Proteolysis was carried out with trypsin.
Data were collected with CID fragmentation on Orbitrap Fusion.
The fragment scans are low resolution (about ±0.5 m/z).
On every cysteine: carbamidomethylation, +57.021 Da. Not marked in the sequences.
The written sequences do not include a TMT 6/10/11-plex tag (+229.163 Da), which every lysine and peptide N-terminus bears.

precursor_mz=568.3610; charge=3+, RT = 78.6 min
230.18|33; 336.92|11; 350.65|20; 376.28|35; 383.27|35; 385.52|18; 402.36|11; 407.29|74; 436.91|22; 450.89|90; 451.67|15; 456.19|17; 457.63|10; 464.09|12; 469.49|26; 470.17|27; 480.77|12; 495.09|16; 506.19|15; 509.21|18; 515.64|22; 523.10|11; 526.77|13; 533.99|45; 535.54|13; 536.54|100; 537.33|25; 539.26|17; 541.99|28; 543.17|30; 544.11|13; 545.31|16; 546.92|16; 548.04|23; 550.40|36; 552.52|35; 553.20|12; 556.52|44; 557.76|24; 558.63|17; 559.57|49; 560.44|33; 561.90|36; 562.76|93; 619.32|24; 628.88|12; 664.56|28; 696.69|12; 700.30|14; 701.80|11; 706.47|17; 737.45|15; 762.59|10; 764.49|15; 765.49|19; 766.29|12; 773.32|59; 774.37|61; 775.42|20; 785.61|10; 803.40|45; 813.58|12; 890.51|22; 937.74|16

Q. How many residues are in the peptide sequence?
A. The peptide has 9 residues.

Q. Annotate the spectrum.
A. 376.28 [y1], 402.36 [y5^2], 407.29 [b3^2], 450.89 [b4^2], 533.99 [b6-H2O^2], 543.17 [b6^2], 619.32 [y3], 664.56 [b8^2], 700.30 [b2], 706.47 [y4], 785.61 [a3], 803.40 [y5], 813.58 [b3], 890.51 [y6]

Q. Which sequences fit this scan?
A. KLLSPSNEK
Match confidence: almost certain, 99%